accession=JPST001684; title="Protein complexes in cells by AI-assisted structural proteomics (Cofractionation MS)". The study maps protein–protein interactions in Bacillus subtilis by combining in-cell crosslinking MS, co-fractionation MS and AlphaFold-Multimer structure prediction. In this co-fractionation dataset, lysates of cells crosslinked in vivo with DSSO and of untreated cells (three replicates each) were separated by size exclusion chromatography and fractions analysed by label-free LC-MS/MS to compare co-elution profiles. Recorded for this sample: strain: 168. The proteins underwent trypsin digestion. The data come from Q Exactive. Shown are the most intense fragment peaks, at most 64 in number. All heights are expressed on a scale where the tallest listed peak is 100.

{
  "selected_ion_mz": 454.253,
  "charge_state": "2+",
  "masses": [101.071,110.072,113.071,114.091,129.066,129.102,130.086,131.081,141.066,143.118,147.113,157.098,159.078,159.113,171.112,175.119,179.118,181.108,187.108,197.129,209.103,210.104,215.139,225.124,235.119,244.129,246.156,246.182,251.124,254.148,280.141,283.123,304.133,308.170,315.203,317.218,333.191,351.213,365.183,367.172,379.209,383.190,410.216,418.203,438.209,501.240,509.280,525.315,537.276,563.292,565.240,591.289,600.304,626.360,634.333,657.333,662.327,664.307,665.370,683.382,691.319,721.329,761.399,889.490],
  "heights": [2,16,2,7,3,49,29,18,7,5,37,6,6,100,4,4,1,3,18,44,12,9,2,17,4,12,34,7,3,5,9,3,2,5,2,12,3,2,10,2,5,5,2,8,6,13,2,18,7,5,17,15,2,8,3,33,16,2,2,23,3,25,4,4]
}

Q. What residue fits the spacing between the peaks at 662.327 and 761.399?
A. The residue matching the gap of 99.072 is valine (V), residue mass 99.068.

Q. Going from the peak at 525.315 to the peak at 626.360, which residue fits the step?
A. gap=101.045; residue=threonine (T); residue mass=101.048

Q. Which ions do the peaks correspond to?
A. {"129.102": "y1-H2O", "197.129": "a2", "147.113": "y1", "130.086": "y1-NH3", "683.382": "y7", "525.315": "y5", "225.124": "b2", "110.072": "H immonium", "662.327": "b7", "591.289": "b6", "317.218": "y3", "365.183": "b4-H2O", "280.141": "int(AHA)", "626.360": "y6", "246.182": "y2", "563.292": "a6", "383.190": "b4", "308.170": "int(HAV)", "379.209": "int(AHAV)", "254.148": "a3", "761.399": "b8", "333.191": "y7-H2O^2+", "634.333": "a7", "367.172": "int(GTAH)", "101.071": "Q immonium", "665.370": "y7-H2O"}

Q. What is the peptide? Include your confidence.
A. (pyro)-QLGTAHAVK, probability 0.99

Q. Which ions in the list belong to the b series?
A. b2, b4, b6, b7 and b8.

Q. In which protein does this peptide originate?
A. Bifunctional protein GlmU (glmU, P14192), residues 76 to 84.

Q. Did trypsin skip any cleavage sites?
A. It has none.